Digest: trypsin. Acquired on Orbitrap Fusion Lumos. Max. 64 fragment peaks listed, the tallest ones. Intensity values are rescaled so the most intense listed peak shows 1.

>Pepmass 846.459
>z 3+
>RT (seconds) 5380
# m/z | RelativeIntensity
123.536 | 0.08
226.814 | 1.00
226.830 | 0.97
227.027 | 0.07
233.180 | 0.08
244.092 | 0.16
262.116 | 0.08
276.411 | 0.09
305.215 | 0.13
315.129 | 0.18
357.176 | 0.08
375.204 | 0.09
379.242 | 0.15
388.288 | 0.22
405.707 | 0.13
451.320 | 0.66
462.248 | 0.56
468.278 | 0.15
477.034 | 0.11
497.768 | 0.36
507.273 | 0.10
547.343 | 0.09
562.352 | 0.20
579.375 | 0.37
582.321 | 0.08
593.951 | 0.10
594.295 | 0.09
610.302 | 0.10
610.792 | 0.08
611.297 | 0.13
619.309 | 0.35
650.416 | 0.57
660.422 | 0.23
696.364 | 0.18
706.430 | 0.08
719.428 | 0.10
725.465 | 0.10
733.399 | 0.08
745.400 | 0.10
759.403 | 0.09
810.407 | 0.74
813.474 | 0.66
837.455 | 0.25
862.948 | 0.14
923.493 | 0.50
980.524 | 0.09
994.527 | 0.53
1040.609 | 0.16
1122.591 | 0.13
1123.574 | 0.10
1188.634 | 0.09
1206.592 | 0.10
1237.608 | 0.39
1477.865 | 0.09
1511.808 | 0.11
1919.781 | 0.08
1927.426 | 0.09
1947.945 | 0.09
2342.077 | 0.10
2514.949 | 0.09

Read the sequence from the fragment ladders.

The precursor has m/z 846.459 and charge 3+, which gives a neutral mass of 2536.355 Da.

y ions, from the C-terminus, starting at water plus a proton (19.018):
y1 451.320: +432.302 = K(+304.21)
y2 579.375: +128.055 = Q
y3 650.416: +71.041 = A
y4 813.474: +163.058 = Y
y6 1040.609: +227.135 = tentatively A + R, or L/I + N, or Q + V, order unknown
What is left from the last y ion to MH+: 1496.75 = an unassigned stretch

With a proton (1.007) as the starting point, the b ladder from the N-terminus reads:
b1 468.278: +467.271 = Y with the terminal +304.21
b2 582.321: +114.043 = N
b ion 696.364: +114.043 = tentatively N, or G + G
b ion 810.407: +114.043 = N
b ion 923.493: +113.086 = L/I
b ion 994.527: +71.034 = A
b ion 1122.591: +128.064 = Q
b ion 1237.608: +115.017 = D

b 1237.608 plus y 1040.609 differs from the neutral mass plus two protons by 260.15 = tentatively F + L/I, order unknown

Result: [+304.2071]-YN[gap 114.043]NLAQD[gap 260.15][gap 227.135]YAQK[+304.2071], incomplete where a mass is shown. I and L are not distinguished.

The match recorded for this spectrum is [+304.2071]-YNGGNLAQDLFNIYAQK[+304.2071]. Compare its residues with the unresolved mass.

Gap 114.043 -> GG (114.043)
Gap 260.15 -> LF (260.152)
Gap 227.135 -> NI (227.127)
The whole peptide comes to 2536.357 Da, against 2536.355 measured.

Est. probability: 0.99
Interpreted peaks:
451.320  y1
579.375  y2
650.416  y3
813.474  y4
1040.609  y6
468.278  b1
582.321  b2
696.364  b4
810.407  b5
923.493  b6
994.527  b7
1122.591  b8
1237.608  b9
562.352  y2-NH3
244.092  int QD
262.116  int FN
315.129  int AQD
357.176  int QDL
375.204  int LFN
305.215  cleaved tag